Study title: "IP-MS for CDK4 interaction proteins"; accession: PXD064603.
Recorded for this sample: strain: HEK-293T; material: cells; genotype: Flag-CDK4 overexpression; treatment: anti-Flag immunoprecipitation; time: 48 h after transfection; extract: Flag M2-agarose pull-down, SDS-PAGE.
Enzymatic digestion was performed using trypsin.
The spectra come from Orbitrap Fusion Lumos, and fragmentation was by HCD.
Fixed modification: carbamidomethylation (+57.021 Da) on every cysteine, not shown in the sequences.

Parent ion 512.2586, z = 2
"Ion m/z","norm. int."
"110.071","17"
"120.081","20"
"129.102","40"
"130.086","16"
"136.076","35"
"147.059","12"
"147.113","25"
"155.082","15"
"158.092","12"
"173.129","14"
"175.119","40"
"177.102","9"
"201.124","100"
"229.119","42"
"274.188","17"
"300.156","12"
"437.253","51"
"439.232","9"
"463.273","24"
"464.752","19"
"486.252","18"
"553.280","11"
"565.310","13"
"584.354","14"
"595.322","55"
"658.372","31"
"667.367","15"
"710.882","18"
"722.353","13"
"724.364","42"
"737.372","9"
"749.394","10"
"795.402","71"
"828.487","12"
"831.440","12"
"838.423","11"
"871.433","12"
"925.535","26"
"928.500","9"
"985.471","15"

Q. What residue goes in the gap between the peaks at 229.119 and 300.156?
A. That is a gap of 71.037, so it matches alanine (A) (residue mass 71.037).

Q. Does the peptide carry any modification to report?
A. The answer is no.

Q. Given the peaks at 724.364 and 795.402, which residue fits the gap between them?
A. Gap: 71.038 | Match: alanine (A) | Residue mass: 71.037

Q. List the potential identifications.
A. DLAEGVTYR
Conf.: very high, 99%

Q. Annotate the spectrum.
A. 201.124 (a2+), 795.402 (y7+), 595.322 (y5+), 229.119 (b2+), 724.364 (y6+), 175.119 (y1+), 136.076 (imm. Y), 158.092 (y1-NH3+), 300.156 (b3+), 439.232 (y3+)

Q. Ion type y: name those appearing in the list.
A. y1, y3, y5, y6 and y7.

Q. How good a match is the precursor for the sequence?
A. Computed m/z 512.2589, giving -0.6 ppm error.